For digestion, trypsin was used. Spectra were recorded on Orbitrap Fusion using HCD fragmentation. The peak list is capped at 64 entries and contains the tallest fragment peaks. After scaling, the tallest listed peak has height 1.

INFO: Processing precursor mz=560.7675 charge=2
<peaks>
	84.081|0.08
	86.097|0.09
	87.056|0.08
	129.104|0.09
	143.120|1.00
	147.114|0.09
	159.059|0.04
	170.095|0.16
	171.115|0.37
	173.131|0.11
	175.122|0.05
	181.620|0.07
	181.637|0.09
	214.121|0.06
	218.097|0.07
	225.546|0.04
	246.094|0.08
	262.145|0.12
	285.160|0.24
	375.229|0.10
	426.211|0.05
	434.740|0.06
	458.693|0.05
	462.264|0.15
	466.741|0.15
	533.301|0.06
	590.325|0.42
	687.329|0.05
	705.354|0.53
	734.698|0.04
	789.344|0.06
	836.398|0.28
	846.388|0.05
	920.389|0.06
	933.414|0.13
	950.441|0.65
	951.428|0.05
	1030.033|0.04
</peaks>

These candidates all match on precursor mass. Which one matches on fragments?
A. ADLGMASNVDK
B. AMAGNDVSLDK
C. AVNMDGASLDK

AVNMDGASLDK (C).

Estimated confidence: high
Matched peaks:
Imm-K-17: 84.081
Imm-L/I: 86.097
Imm-N: 87.056
y1-18: 129.104
a2: 143.120
y1: 147.114
b2: 171.115
VN internal: 214.121
NM internal: 246.094
y2: 262.145
b3: 285.160
y3: 375.229
y4: 462.264
y5: 533.301
y6: 590.325
y7: 705.354
y8: 836.398
y9-17: 933.414
y9: 950.441